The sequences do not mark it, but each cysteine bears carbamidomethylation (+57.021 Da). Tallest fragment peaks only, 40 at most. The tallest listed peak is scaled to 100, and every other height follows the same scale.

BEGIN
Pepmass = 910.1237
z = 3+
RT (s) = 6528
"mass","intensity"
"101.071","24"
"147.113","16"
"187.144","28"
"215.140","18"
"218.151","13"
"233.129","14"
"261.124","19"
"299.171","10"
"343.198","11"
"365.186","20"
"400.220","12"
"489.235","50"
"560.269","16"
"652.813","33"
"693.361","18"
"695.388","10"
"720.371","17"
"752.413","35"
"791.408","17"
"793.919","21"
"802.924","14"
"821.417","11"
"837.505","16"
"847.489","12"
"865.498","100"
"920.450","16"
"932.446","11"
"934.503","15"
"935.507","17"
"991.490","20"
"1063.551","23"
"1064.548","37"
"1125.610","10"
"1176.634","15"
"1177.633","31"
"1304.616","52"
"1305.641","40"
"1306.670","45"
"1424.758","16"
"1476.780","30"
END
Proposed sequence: HLLSLMGIPYLDAPSEAEASCAALAK, probability 90%
Calculated monoisotopic mass: 2727.3612 Da; Backbone bonds with an ion: 11 of 25; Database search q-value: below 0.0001; Protein's organism: Mus musculus; Measured neutral mass: 2727.349 Da; Order not shown by the fragments: H1-M6, P9-Y10, L11-A13, P14-E16, S20-L24
Assignments: y1+ (147.113) | y2+ (218.151) | int. PY-CO (233.129) | int. PY (261.124) | int. PYLD (489.235) | int. PYLDA (560.269) | y13++ (652.813) | b6+ (695.388) | y7+ (720.371) | b7+ (752.413) | y8+ (791.408) | a8+ (837.505) | b8-H2O+ (847.489) | b8+ (865.498) | y9+ (920.450) | y18++ (932.446) | y10+ (991.490) | b10+ (1125.610) | y13+ (1304.616) | b13+ (1424.758)
Likely also present: TLQGLEIELQSQLSMK [z=2] - b2+ (215.140) | b3+ (343.198) | y3+ (365.186) | b4+ (400.220) | y6+ (693.361) | y7+ (821.417) | y8+ (934.503) | y9+ (1063.551) | y10+ (1176.634)

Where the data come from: In terms of species, the sample is from Mus musculus. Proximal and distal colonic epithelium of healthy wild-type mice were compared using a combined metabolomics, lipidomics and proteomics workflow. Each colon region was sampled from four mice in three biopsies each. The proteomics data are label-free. Sample conditions: genotype: wild type; health: healthy. The digestion used trypsin. The mass spectrometer used was Q Exactive HF-X, with HCD as the fragmentation method.